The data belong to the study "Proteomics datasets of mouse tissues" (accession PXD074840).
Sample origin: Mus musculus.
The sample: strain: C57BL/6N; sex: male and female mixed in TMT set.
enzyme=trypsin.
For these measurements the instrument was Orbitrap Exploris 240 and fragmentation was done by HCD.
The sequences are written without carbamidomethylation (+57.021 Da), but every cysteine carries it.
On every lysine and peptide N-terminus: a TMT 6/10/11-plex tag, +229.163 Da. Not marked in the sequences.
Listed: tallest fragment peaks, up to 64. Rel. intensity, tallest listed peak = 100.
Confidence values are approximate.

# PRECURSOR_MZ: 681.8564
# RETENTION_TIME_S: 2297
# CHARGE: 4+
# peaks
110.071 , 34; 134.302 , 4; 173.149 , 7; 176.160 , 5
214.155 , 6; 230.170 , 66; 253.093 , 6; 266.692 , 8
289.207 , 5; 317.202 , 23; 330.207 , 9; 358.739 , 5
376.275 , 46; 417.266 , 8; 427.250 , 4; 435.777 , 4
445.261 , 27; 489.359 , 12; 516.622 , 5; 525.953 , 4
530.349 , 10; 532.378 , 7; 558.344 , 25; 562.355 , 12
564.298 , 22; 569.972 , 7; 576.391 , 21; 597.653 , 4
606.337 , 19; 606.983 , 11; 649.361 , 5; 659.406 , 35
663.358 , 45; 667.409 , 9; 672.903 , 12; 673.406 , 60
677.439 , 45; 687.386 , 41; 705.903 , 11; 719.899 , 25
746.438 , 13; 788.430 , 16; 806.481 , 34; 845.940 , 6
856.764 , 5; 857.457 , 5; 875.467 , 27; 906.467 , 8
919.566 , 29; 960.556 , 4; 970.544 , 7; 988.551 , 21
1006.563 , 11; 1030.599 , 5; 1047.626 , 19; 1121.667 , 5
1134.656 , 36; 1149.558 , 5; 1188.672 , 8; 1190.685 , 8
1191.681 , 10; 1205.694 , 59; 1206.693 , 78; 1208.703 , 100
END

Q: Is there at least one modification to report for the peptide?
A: Nope.

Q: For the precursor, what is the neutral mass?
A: Mass (neutral) 2723.396 Da, computed as (m/z − 1.00728) × 4.

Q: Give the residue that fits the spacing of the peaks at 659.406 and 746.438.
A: A residue mass of 87.032, that of serine (S), matches the observed gap of 87.032.

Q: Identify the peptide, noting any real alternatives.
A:
1. EKPGPEDNLHDQCSPWK [99%]

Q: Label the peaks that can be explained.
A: 376.275: y1+ | 562.355: y2+ | 659.406: y3+ | 330.207: y3++ | 746.438: y4+ | 906.467: y5+ | 1149.558: y7+ | 358.739: b2++ | 435.777: b4++ | 606.337: b7++ | 663.358: b8++ | 719.899: b9++ | 788.430: b10++ | 525.953: b10+++ | 845.940: b11++ | 564.298: b11+++ | 606.983: b12+++ | 110.071: Imm-H | 230.170: intact tag
Probable second peptide in the scan: SQLETSLK (2+, m/z 682.41): 445.261: b2+ | 489.359: y2+ | 558.344: b3+ | 576.391: y3+ | 677.439: y4+ | 687.386: b4+ | 806.481: y5+ | 875.467: b6+ | 919.566: y6+ | 988.551: b7+ | 1047.626: y7+